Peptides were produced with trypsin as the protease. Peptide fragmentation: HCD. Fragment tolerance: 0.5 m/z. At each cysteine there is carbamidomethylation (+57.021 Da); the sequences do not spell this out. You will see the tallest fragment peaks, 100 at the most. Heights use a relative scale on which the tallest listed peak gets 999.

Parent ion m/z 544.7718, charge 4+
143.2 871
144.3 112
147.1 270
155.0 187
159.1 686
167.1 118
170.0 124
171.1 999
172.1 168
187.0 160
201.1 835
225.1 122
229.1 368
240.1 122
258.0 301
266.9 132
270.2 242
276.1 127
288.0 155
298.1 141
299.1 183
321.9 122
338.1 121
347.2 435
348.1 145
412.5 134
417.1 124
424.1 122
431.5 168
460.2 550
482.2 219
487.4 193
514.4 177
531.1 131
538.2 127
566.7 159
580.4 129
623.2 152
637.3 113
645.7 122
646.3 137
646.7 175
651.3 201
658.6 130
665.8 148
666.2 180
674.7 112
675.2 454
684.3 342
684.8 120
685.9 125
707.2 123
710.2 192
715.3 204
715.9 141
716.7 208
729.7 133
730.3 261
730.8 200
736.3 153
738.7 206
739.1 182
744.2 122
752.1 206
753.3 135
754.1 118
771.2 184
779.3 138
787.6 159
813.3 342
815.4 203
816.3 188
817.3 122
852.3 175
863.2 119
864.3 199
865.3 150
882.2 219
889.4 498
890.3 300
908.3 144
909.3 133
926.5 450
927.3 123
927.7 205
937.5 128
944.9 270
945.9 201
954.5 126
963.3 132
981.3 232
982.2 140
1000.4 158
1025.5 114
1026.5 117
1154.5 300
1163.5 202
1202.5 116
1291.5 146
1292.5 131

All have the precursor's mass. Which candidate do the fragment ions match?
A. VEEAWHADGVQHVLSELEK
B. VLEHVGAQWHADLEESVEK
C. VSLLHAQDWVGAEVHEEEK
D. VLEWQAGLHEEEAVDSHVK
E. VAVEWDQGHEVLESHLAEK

E, namely VAVEWDQGHEVLESHLAEK.

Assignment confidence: 99%
Marked peaks: 143.2 [a2]; 147.1 [y1]; 159.1 [imm. W]; 171.1 [b2]; 270.2 [b3]; 276.1 [y2]; 347.2 [y3]; 460.2 [y4]; 646.3 [y11++]; 675.2 [y12++]; 684.3 [y6]; 739.1 [y13++]; 813.3 [y7]; 889.4 [y15++]; 926.5 [y8]; 927.3 [y8 iso1]; 1025.5 [y9]; 1154.5 [y10]